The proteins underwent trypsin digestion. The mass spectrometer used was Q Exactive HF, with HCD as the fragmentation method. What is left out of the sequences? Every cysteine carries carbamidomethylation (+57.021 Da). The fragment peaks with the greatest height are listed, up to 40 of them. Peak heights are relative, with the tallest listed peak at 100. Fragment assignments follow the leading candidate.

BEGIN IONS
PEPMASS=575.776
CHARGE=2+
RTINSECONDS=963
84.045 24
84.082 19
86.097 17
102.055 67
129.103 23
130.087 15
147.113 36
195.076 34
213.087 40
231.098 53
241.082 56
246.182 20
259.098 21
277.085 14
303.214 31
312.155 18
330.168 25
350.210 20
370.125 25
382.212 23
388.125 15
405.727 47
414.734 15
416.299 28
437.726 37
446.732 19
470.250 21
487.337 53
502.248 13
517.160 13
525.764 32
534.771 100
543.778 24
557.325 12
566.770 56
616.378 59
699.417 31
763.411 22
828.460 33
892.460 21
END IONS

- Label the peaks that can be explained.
  a(1): 102.055
y(5): 616.378
b(2)-H2O: 241.082
precursor-H2O²⁺: 566.770
y(4): 487.337
a(2): 231.098
y(7)-H2O²⁺: 437.726
y(1): 147.113
y(7)-CH4SO: 828.460
y(2): 303.214
y(6)-CH4SO: 699.417
y(3): 416.299
b(3)-H2O: 370.125
Imm-E-H2O: 84.045
precursor-CH4SO²⁺: 543.778
y(1)-H2O: 129.103
y(6)²⁺: 382.212
y(6): 763.411
y(7): 892.460
y(6)-CH4SO²⁺: 350.210
y(7)²⁺: 446.732
Imm-K-NH3: 84.082
Imm-L/I: 86.097
y(1)-NH3: 130.087
y(7)-CH4SO²⁺: 414.734
internal-EM[Oxidation]: 277.085
y(8)-H2O²⁺: 502.248
b(4)-H2O: 517.160

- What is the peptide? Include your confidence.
  EEEM[Oxidation]EALRK - 0.99

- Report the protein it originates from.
  Paramyosin (unc-15, P10567, Caenorhabditis elegans), residues 507 to 515.